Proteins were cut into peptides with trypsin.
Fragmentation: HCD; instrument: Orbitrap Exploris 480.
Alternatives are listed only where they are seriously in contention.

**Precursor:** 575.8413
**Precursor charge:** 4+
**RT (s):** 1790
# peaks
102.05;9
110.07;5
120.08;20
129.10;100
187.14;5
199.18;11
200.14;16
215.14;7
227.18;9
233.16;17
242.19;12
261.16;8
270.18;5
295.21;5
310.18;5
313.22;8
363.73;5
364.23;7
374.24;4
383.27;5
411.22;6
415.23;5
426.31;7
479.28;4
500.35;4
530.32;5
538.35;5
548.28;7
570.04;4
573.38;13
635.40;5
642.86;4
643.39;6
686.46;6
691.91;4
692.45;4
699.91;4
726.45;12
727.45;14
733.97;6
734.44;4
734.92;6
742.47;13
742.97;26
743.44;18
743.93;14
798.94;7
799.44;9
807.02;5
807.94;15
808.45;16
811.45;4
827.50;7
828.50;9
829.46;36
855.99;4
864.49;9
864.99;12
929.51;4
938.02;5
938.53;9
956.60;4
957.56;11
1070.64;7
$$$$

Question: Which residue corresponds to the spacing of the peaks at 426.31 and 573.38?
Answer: The interval measures 147.07 and matches phenylalanine (F), residue mass 147.07.

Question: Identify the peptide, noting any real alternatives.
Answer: AKILFLESNTLLKPAIHTYK (firm)

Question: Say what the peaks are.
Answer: y1-18 = 129.10, y7 = 829.46, imm F = 120.08, y14^2+i = 808.45, b2 = 200.14, y14^2 = 807.94, b13-18^2 = 727.45, b5 = 573.38, y15^2+i = 864.99, y8 = 957.56, y15^2 = 864.49, imm E = 102.05, y16^2+i = 938.53, y14-17^2 = 799.44, b3 = 313.22, b4 = 426.31, y9 = 1070.64, y14-18^2 = 798.94, y4 = 548.28, y3 = 411.22, b6 = 686.46, y13-17^2 = 734.92, b3-18 = 295.21, y7^2 = 415.23, y16^2 = 938.02, y2 = 310.18, imm H = 110.07, y7-18 = 811.45, y8^2 = 479.28, int ILF = 374.24, y15-17^2 = 855.99, y12^2 = 699.91, y16-17^2 = 929.51

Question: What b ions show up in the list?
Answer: b2, b3, b4, b5 and b6.

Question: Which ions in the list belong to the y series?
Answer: y2, y3, y4, y7, y8, y9, y12, y14, y15 and y16.

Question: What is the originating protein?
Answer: Transcriptional regulator, MarR family with acetyltransferase activity (Amuc_0834, B2UQD2), residues 272 to 291.